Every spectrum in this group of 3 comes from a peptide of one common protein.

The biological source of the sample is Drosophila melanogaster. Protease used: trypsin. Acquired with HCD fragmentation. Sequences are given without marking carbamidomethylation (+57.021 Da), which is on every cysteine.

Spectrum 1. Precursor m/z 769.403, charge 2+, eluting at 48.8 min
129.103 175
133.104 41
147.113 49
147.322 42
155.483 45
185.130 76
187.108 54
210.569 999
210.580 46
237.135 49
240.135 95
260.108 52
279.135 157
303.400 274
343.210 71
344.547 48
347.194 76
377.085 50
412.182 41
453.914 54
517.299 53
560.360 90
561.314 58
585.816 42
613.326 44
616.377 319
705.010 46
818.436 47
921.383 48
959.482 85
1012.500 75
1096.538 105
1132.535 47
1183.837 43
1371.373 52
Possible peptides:
#1 ALEKHNNDVGLAEK: 99%
Ions assigned: 616.38 = y6, 129.10 = y1-H2O, 1096.54 = y10, 959.48 = y9, 347.19 = y3, 185.13 = b2, 561.31 = b5-H2O, 517.30 = y5, 147.11 = y1

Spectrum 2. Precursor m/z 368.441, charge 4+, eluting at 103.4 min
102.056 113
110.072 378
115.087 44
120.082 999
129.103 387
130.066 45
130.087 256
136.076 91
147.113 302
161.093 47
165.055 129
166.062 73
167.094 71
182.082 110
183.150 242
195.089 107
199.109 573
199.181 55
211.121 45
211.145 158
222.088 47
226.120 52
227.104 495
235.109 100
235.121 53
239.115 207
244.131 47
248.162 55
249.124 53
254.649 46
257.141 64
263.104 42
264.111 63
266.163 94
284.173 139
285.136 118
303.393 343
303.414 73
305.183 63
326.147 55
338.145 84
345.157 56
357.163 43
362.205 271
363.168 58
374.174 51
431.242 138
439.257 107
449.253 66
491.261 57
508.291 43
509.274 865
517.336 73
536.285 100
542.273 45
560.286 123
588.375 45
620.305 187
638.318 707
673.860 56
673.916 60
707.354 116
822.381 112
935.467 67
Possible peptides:
#1 STHPLLDFEFHK: 99%
Ions assigned: 120.08 = Imm-F, 129.10 = y1-H2O, 110.07 = Imm-H, 147.11 = y1, 130.09 = y1-NH3, 284.17 = y2, 431.24 = y3, 560.29 = y4, 707.35 = y5, 102.06 = Imm-E, 822.38 = y6, 439.26 = PLLD internal, 536.29 = b5, 266.16 = y2-H2O, 935.47 = y7, 449.25 = THPL internal, 326.15 = b3, 161.09 = a2, 542.27 = y4-H2O, 508.29 = a5

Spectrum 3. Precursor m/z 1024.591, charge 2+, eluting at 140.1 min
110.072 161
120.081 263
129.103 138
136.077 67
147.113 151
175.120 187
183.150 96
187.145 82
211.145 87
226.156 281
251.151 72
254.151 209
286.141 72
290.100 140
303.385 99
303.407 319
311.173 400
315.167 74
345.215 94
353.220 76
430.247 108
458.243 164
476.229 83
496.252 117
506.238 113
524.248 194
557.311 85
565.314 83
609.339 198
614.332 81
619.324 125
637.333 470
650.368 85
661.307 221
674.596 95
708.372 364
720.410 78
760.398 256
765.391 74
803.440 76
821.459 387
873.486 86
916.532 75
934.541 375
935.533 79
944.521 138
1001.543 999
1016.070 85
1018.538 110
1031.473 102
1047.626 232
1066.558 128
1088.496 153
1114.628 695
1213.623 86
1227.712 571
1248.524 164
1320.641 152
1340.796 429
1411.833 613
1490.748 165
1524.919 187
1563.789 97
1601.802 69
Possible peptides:
#1 TLGDHLALLIGAIGENATIR: 90%
Ions assigned: 1001.54 = y10, 1114.63 = y11, 1411.83 = y14, 1227.71 = y12, 637.33 = b6, 1340.80 = y13, 821.46 = b8, 934.54 = b9, 708.37 = b7, 760.40 = y7, 1047.63 = b10, 254.15 = b3-H2O, 609.34 = a6, 524.25 = b5, 1524.92 = y15, 175.12 = y1, 110.07 = Imm-H, 944.52 = y9, 619.32 = b6-H2O, 496.25 = a5, 506.24 = b5-H2O, 873.49 = y8, 1016.07 = prec-NH3^2, 557.31 = y5-NH3, 187.15 = a2, 803.44 = b8-H2O, 916.53 = b9-H2O, 286.14 = LGD internal, 251.15 = HL internal

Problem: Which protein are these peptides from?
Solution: Elongation factor Ts, mitochondrial (mEFTs, Q9VJC7).

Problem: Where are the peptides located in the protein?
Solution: ALEKHNNDVGLAEK (49-62), TLGDHLALLIGAIGENATIR (160-179), STHPLLDFEFHK (223-234).

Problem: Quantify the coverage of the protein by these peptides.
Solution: The peptides include 46 of the 318 residues of the protein (14%).